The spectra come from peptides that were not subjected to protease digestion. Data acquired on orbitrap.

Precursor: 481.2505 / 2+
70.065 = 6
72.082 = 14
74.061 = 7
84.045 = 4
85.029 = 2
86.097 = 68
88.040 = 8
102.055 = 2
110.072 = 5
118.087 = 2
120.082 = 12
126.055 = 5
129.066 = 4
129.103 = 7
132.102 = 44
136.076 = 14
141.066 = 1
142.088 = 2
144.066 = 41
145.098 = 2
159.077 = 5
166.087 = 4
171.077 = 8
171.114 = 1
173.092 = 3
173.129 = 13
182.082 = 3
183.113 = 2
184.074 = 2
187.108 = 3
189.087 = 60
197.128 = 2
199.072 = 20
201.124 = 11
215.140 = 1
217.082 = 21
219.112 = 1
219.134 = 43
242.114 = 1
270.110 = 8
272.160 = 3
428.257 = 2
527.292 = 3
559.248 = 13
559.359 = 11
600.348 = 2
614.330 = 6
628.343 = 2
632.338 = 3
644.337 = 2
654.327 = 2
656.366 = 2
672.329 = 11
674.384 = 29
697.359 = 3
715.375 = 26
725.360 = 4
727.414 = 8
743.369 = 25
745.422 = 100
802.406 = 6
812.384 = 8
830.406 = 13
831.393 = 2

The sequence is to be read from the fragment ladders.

With a charge of 2+, the precursor at m/z 481.2505 amounts to 960.486 Da as a neutral molecule.

We read the y series from the C-terminus, starting from water plus a proton (19.018):
y1 132.102: +113.084 = L/I
y2 219.134: +87.032 = S
y(n) 559.359: +340.225 = an unread stretch
y(n) 674.384: +115.025 = D
y(n) 745.422: +71.038 = A
What remains between the final y ion and the whole peptide (MH+)? 216.07 = a gap that could be D + T, or E + S

b ions: N-terminus first, starting mass one proton (1.007):
b2 217.082: +216.075 = a gap that could be C + L/I, or D + T, or E + S
b(n) 559.248: +342.166 = a gap that could be R + W
b(n) 672.329: +113.081 = L/I
b(n) 743.369: +71.040 = A
b(n) 830.406: +87.037 = S
Subtracting water and the last b ion from MH+: 113.08 = L/I

Across the two ladders, b 559.248 to the complement of y 559.359: 156.11 = R

Reading, N- to C-terminus: <216.075>ADRLASL (unresolved stretches are given as masses). Each L may be isoleucine.

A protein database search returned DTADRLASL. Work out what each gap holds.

DT accounts for the 216.075 gap (calc. 216.075).
Peptide mass: 960.488 Da (calculated).

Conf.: 0.99
Annotated peaks:
y1	132.102
y2	219.134
y5	559.359
y6	674.384
y7	745.422
b2	217.082
b5	559.248
b6	672.329
b7	743.369
b8	830.406
y2-H2O	201.124
y3-H2O	272.160
y7-H2O	727.414
b2-H2O	199.072
b3-H2O	270.110
b6-H2O	654.327
b7-H2O	725.360
b8-H2O	812.384
a1	88.040
a2	189.087
a6	644.337
a7	715.375
a8	802.406
AS-H2O internal	141.066
TA-CO internal	145.098
AS internal	159.077
TA internal	173.092
immonium T	74.061
immonium L/I	86.097